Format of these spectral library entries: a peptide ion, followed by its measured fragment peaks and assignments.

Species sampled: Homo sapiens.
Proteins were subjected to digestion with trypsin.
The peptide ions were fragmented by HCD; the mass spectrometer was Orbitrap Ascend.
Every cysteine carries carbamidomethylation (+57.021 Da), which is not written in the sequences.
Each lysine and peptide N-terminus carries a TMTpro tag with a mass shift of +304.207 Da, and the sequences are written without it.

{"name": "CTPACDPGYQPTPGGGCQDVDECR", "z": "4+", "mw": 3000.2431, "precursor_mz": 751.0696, "peak_mz": [110.0713, 136.0757, 138.0550, 141.1021, 143.0814, 155.0816, 156.0767, 171.0764, 171.1125, 175.1190, 186.0759, 193.0971, 199.1078, 204.0867, 212.1028, 225.0981, 226.1185, 230.1703, 233.1799, 243.1081, 269.1242, 270.1086, 276.0650, 276.1665, 290.1502, 292.1286, 304.1618, 305.2143, 318.1453, 323.2245, 332.1765, 335.1494, 337.2014, 362.2357, 371.8890, 420.2415, 431.1780, 444.1549, 446.2033, 451.3197, 455.2864, 464.1915, 465.2454, 467.2676, 481.2164, 485.2804, 489.7964, 508.3409, 522.2668, 538.2982, 548.2814, 566.2926, 571.3289, 579.2184, 635.8496, 644.3672, 644.8523, 646.3861, 670.3464, 672.2403, 675.2638, 675.7657, 677.3655, 678.2887, 681.2935, 684.8379, 694.8806, 695.3787, 706.3868, 720.8854, 726.3575, 734.3835, 742.8395, 744.3699, 760.8661, 774.8156, 781.7832, 793.3125, 793.9174, 809.3978, 829.8369, 842.9046, 861.3493, 870.6602, 894.4120, 921.3710, 1009.4393, 1108.4269, 1139.4244, 1163.5126, 1195.4454, 1198.5471, 1252.4709, 1326.5779, 1340.5616, 1344.5724, 1349.5216, 1350.5206, 1547.6163, 1548.6289], "intensity": [32, 72, 51, 13, 12, 50, 21, 23, 15, 33, 20, 12, 14, 11, 13, 16, 12, 17, 14, 12, 10, 14, 16, 17, 13, 10, 33, 24, 15, 19, 14, 34, 22, 13, 14, 13, 11, 19, 56, 23, 21, 43, 38, 52, 14, 11, 20, 14, 15, 13, 14, 100, 34, 36, 42, 23, 12, 12, 26, 18, 66, 66, 10, 39, 10, 36, 14, 15, 18, 29, 23, 70, 17, 19, 17, 11, 20, 42, 20, 17, 13, 10, 14, 11, 26, 14, 100, 21, 12, 19, 15, 20, 30, 11, 28, 24, 70, 72, 17, 23], "ann": ["", "Y immonium", "", "", "", "", "", "", "", "y1", "", "", "", "", "internal PGG", "", "", "", "", "", "internal PGGG", "internal DPG", "", "", "", "", "", "whole tag", "internal PGY", "", "", "y2", "", "", "", "", "", "internal PACD", "internal PGYQ", "", "", "y3", "b1", "", "", "", "", "", "", "a2", "b2-H2O", "b2", "", "y4", "", "", "", "", "", "", "y12++", "y12++ 13C", "", "y5", "", "", "", "", "a4", "", "", "b4", "", "", "", "", "", "y6", "", "", "y15-NH3++", "", "", "", "b5", "y7", "b6", "", "", "b8", "y10", "", "y11", "b9", "", "", "y12", "y12 13C", "y14", "y14 13C"]}
Reliability: 99%